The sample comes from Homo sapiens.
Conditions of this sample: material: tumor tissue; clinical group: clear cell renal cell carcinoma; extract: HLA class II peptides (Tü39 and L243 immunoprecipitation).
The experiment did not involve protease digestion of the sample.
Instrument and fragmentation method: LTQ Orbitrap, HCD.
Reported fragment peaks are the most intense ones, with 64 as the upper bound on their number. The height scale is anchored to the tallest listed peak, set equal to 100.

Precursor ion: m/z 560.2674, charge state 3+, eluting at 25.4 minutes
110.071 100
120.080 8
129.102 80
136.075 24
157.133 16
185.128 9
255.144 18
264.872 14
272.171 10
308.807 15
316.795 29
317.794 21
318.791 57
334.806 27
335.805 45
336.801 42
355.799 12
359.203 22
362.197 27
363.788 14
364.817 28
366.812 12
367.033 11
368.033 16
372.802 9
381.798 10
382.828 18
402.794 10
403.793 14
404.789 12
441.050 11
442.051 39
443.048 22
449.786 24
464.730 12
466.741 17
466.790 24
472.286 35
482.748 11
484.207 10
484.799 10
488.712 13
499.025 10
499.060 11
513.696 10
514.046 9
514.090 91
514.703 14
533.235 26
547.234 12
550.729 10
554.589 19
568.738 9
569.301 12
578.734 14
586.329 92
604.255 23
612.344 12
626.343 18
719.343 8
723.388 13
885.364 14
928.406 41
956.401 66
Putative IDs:
1. GGQYRCYGAHNLSPR (fairly high, 90%)
PTMs: none | Precursor mass error: +0.6 ppm | Matched intensity: 35% | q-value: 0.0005 | Protein match: Leukocyte immunoglobulin-like receptor subfamily B member 5 (LILRB5, O75023) | Position in protein: 290-304 | Protein's organism: Homo sapiens | Measured neutral mass: 1677.780 Da
Peak identities:
* 110.071 = imm. H
* 136.075 = imm. Y
* 255.144 = y2-NH3
* 272.171 = y2
* 359.203 = y3
* 362.197 = y6++
* 472.286 = y4
* 547.234 = b10++
* 554.589 = parent-NH3+++
* 569.301 = y5-NH3
* 586.329 = y5
* 604.255 = b11++
* 723.388 = y6
* 885.364 = b8
* 928.406 = a9
* 956.401 = b9